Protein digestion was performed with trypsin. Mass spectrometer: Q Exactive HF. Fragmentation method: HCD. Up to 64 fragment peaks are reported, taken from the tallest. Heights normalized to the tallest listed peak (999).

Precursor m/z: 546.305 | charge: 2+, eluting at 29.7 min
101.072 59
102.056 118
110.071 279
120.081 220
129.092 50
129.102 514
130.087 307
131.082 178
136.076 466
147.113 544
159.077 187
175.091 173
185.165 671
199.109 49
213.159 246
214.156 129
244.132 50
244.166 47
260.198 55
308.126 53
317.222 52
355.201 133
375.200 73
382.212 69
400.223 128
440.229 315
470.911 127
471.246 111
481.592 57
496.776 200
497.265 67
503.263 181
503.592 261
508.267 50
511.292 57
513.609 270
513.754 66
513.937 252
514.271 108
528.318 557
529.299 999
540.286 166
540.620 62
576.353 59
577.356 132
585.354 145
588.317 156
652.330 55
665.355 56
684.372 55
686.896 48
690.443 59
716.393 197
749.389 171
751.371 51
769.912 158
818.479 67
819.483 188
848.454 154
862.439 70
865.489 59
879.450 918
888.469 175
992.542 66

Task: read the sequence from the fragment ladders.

In neutral form, the 2+ precursor at m/z 546.305 has a mass of 1090.595 Da.

y series read C-terminus first; origin at water plus a proton (19.018):
y1 147.113: +128.095 = K
y2 244.166: +97.053 = P
y ion 585.354: +341.188 = a gap (residues unknown)
y ion 716.393: +131.039 = M
y ion 879.450: +163.057 = Y
y ion 992.542: +113.092 = L/I
From the last y ion up to MH+: 99.06 = V

b series, read from the N-terminus, beginning at a proton (1.007):
b2 213.159: +212.152 = maybe L/I + V; order not shown
b ion 848.454: +635.295 = a gap (residues unknown)
From the final b ion to the whole peptide (MH+ minus water): 225.14 = maybe K + P; order not shown

These singly charged ions give only part of the sequence: VLYM[341.188]PK. L = Leu or Ile.

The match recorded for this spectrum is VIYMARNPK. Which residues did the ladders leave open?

ARN accounts for the 341.188 gap (calc. 341.181).
Peptide mass: 1090.596 Da (calculated).

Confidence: 99%
Ion assignments:
| m/z | ion |
|---|---|
| 129.102 | y(1)-H2O |
| 130.087 | y(1)-NH3 |
| 136.076 | Imm-Y |
| 147.113 | y(1) |
| 185.165 | a(2) |
| 213.159 | b(2) |
| 244.166 | y(2) |
| 440.229 | y(7)^2+ |
| 496.776 | y(8)^2+ |
| 585.354 | y(5) |
| 716.393 | y(6) |
| 848.454 | b(7) |
| 862.439 | y(7)-NH3 |
| 879.450 | y(7) |
| 992.542 | y(8) |